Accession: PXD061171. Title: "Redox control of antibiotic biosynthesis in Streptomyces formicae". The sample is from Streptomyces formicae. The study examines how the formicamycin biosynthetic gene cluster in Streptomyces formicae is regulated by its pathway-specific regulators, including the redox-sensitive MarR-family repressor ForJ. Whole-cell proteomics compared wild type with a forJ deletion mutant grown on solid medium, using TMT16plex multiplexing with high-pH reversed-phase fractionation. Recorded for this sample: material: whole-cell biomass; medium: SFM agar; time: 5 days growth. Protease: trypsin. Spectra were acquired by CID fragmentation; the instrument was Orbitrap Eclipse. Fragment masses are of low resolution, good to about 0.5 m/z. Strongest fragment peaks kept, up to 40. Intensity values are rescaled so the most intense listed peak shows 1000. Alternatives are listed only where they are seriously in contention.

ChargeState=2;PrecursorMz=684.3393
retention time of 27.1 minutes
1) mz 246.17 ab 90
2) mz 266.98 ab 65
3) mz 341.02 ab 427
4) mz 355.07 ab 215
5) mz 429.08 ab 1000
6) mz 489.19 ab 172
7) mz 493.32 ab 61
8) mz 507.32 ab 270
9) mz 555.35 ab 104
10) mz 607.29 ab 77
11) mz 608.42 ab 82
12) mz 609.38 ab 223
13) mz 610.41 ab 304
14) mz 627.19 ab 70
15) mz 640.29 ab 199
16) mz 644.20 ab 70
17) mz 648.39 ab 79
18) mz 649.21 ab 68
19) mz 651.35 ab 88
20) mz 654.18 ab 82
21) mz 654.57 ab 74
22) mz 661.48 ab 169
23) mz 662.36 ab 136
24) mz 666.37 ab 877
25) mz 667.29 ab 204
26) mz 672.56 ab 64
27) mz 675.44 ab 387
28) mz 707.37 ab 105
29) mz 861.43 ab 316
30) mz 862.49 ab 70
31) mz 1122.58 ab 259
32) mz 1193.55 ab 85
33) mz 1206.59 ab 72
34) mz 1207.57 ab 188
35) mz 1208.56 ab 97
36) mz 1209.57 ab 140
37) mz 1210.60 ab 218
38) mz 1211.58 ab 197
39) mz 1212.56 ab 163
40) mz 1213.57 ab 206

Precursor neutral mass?
Mass (neutral) 1366.664 Da, computed as (m/z − 1.00728) × 2.

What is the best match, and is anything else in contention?
(tmtpro)-SDAEQTGEAR
Probability: 99%

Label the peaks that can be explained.
246.17,y2
489.19,b2-H2O or y9++
507.32,b2
644.20,y6-NH3
661.48,y6
675.44,p-H2O++
707.37,b4
861.43,y8
862.49,y8 iso1
1122.58,b8
1193.55,b9

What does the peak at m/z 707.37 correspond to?
m/z 707.37, ion b4, the first 4 residues (SDAE), charge 1+.

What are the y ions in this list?
y2, y6 and y8.

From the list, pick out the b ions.
b2, b4, b8 and b9.